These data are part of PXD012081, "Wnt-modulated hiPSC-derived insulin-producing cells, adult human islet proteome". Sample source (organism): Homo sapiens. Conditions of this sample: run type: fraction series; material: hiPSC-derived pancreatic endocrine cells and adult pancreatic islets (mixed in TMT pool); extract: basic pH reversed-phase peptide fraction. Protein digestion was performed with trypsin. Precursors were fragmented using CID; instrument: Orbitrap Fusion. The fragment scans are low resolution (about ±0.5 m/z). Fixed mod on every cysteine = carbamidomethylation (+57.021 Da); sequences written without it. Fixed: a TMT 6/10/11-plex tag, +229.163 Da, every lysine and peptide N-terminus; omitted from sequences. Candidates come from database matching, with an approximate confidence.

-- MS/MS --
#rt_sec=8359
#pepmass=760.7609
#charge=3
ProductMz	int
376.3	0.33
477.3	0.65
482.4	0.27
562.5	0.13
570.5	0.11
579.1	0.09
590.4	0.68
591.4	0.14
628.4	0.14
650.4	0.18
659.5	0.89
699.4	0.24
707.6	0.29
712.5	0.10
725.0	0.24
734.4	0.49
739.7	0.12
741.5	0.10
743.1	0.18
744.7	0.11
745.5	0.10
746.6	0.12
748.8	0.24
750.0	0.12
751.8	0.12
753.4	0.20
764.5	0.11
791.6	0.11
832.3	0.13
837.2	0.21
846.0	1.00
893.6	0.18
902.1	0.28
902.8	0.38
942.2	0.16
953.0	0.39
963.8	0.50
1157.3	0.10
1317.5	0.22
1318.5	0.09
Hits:
- AITIANQTN(+0.98)CPLYITK (45%)
- AITIAN(+0.98)QTNCPLYITK (35%)
- AITIANQ(+0.98)TNCPLYITK (15%)
Same sequence; the site is what is uncertain.
Protein's organism: Homo sapiens
What each peak is (top candidate): 846.0 -> b13++ | 659.5 -> b10++ | 590.4 -> y3 | 477.3 -> y2 | 963.8 -> y6 | 734.4 -> y10++ | 953.0 -> b15++ | 902.8 -> b14++ | 376.3 -> y1 | 482.4 -> y6++ | 699.4 -> b5 | 753.4 -> y4 | 650.4 -> b10-H2O++ | 893.6 -> b14-H2O++ | 591.4 -> y3 isotope | 628.4 -> b4 | 562.5 -> y7++ | 570.5 -> b9-H2O++ | 791.6 -> y11++ | 764.5 -> b12++